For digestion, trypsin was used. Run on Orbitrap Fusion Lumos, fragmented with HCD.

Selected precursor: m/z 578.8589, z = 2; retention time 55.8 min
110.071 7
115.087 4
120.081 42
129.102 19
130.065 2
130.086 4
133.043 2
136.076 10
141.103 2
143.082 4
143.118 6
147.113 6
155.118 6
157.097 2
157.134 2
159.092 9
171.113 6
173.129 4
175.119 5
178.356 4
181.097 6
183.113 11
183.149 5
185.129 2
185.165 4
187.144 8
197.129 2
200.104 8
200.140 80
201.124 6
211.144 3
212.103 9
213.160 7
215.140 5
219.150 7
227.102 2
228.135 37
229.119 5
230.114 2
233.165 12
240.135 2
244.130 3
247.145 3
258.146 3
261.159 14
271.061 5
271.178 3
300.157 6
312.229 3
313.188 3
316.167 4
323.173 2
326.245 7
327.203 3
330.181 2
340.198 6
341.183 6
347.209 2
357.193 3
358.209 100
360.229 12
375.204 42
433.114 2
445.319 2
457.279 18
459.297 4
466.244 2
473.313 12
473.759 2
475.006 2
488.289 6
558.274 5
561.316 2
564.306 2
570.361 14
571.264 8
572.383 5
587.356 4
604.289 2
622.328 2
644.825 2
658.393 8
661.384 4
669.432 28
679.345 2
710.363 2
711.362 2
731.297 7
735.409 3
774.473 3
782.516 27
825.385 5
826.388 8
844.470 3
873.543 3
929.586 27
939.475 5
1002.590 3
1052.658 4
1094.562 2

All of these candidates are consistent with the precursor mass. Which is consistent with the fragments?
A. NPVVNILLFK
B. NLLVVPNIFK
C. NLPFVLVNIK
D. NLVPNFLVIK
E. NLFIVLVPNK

Option E, NLFIVLVPNK.

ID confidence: 99%
Peak labels: y3 at 358.209, a2 at 200.140, imm F at 120.081, b3 at 375.204, b2 at 228.135, y6 at 669.432, y7 at 782.516, y8 at 929.586, y1-H2O at 129.102, y4 at 457.279, y5 at 570.361, y2 at 261.159, internal LFIV at 473.313, internal FIV at 360.229, internal PN at 212.103, internal IV at 213.160, internal IVL at 326.245, b4 at 488.289, y3-NH3 at 341.183, y3-H2O at 340.198, y1 at 147.113, internal IV-CO at 185.165, b5 at 587.356, y1-NH3 at 130.086, b3-H2O at 357.193, y2-NH3 at 244.130, internal VLV at 312.229, a3 at 347.209, internal VP at 197.129